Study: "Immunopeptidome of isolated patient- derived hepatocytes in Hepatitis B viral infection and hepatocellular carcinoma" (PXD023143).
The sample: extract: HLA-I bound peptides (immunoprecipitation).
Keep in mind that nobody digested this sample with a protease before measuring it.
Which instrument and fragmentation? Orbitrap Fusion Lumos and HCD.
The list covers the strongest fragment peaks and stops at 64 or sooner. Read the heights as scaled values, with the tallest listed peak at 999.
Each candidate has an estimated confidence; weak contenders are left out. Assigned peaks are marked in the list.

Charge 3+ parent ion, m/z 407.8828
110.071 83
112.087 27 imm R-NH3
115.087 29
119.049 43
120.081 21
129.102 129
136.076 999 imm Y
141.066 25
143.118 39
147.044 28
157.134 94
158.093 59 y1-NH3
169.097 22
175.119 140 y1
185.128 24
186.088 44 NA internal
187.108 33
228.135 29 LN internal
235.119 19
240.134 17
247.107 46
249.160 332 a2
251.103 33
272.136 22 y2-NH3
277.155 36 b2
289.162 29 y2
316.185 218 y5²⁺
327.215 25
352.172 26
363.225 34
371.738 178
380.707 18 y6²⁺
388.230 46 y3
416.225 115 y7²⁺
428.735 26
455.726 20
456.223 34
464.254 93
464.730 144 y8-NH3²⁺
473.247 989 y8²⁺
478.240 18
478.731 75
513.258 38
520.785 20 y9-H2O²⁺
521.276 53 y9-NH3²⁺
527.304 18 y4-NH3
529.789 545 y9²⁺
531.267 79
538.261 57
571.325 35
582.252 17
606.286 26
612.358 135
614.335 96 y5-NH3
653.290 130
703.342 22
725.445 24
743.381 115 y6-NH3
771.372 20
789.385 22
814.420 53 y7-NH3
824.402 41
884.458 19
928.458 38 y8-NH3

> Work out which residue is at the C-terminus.
It is arginine (R).

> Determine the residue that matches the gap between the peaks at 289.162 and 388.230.
A gap of 99.068 fits valine (V), residue mass 99.068.

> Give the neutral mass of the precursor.
First m/z − 1.00728, then × 3: 1220.627 Da.

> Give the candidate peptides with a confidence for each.
YLNAESRVNR (prob. 0.99)

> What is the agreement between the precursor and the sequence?
The calculated value is m/z 407.8827, and the resulting error is +0.3 ppm.

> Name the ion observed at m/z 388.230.
Ion: y3. m/z: 388.230. Corresponds to the last 3 residues (VNR), charge 1+.

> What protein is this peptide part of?
Septin-7 (SEPTIN7, Q16181), residues 141 to 150.

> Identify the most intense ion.
m/z 136.076 represents imm Y, namely the immonium ion of tyrosine.